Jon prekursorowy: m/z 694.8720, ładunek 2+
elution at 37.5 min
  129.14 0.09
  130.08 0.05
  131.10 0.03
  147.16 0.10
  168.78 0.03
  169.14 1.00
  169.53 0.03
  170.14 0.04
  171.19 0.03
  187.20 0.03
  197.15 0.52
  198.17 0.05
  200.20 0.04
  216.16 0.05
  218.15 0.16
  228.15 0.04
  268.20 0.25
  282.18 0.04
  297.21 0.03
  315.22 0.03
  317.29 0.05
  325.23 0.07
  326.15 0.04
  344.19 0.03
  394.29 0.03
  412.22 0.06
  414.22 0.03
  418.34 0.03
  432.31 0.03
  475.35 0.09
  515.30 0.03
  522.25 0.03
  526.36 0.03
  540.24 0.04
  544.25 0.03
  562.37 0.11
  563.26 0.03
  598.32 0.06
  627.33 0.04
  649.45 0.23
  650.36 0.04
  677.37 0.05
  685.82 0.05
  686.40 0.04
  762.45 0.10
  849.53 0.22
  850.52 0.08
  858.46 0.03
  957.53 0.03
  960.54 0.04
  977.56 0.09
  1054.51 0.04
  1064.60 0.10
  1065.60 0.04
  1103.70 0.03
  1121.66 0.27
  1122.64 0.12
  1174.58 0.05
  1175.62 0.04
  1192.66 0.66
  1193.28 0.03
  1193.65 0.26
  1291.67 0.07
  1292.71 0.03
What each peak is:
* 147.16 = y1 +K
* 218.15 = y2 +A
* 317.29 = y3 +V
* 418.34 = y4 +T
* 475.35 = y5 +G
* 562.37 = y6 +S
* 649.45 = y7 +S
* 762.45 = y8 +L
* 849.53 = y9 +S
* 977.56 = y10 +Q
* 1064.60 = y11 +S
* 1121.66 = y12 +G
* 1192.66 = y13 +A
* 1291.67 = y14 +V
* 197.15 = b2 +PV
* 268.20 = b3 +A
* 325.23 = b4 +G
* 412.22 = b5 +S
* 540.24 = b6 +Q
* 627.33 = b7 +S
* 129.14 = y1-H2O
* 200.20 = y2-H2O
* 544.25 = y6-H2O
* 960.54 = y10-NH3
* 1103.70 = y12-H2O
* 1174.58 = y13-H2O
* 394.29 = b5-H2O
* 522.25 = b6-H2O
* 1054.51 = b12-H2O
* 169.14 = a2
* 297.21 = a4
* 563.26 = y6 isotope
* 650.36 = y7 isotope
* 850.52 = y9 isotope
* 1065.60 = y11 isotope
* 1122.64 = y12 isotope
* 1292.71 = y14 isotope
Leading candidate: PVAGSQSLSSGTVAK - 0.99
Monoisotopic mass: 1387.7307 Da
Share of listed intensity explained: 81%
Bonds covered: 14 of 14
Taxon: Mus musculus
Measured neutral mass: 1387.729 Da

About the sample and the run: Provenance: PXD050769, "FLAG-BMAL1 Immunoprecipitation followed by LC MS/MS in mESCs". The sample analysed here came from Mus musculus. Recorded for this sample: strain: embryonic stem cells; material: nuclear extract; genotype: FLAG-BMAL1 expressing; treatment: anti-FLAG immunoprecipitation; extract: anti-FLAG pull-down, on-bead tryptic digest. Digestion was done with trypsin. Instrument: LTQ Orbitrap; fragmentation: HCD. Low-resolution MS/MS; allow 0.5 m/z on fragment masses.